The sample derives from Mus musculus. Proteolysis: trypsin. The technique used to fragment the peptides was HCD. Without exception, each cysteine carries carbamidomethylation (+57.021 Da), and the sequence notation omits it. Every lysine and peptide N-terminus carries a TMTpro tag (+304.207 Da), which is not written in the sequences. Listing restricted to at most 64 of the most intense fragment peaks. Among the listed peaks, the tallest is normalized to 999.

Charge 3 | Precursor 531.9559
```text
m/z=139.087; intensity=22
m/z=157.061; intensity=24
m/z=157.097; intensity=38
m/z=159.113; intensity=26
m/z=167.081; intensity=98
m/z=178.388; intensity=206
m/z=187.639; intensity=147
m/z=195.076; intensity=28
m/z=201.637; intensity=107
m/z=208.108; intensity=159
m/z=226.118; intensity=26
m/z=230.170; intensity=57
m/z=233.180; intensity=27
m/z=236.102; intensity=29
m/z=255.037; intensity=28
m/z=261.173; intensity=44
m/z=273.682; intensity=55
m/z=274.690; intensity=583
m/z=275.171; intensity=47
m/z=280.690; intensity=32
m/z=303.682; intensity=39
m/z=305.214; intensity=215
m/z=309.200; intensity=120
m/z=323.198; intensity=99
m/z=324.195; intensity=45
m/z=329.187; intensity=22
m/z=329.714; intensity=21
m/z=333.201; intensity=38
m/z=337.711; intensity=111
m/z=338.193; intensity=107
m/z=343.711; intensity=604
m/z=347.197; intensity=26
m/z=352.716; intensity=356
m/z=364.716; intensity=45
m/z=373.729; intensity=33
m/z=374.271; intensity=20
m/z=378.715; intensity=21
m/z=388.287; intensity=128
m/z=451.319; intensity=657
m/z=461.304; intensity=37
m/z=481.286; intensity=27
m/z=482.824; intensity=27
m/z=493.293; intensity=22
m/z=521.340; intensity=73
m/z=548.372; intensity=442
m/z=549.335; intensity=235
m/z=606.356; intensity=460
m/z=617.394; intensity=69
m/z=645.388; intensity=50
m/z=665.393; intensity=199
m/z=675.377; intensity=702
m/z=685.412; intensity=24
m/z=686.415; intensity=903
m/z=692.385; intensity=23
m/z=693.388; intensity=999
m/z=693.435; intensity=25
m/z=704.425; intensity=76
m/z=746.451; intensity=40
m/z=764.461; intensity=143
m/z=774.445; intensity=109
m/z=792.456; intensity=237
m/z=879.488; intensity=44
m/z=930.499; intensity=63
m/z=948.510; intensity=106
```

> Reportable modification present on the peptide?
Yes. To report: phosphorylation on S7.

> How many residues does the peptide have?
The peptide has 9 residues.

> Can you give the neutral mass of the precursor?
Neutral mass = 3 × (m/z − 1.00728) = 1592.846 Da.

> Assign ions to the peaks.
- y1, 451.319
- y2, 548.372
- y2++, 274.690
- b2, 549.335
- b3, 606.356
- b4, 693.388
- b5, 792.456
- b6, 879.488
- y3-H3PO4, 617.394
- y3-H3PO4++, 309.200
- y4-H3PO4, 704.425
- y4-H3PO4++, 352.716
- b4-H2O, 675.377
- b5-H2O, 774.445
- b7-H3PO4, 948.510
- a1, 374.271
- a2, 521.340
- a4, 665.393
- a5, 764.461
- int. SS[Phospho], 255.037
- tag ion, 305.214

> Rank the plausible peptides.
PFGSVSS[Phospho]PK
ID confidence: high, 99%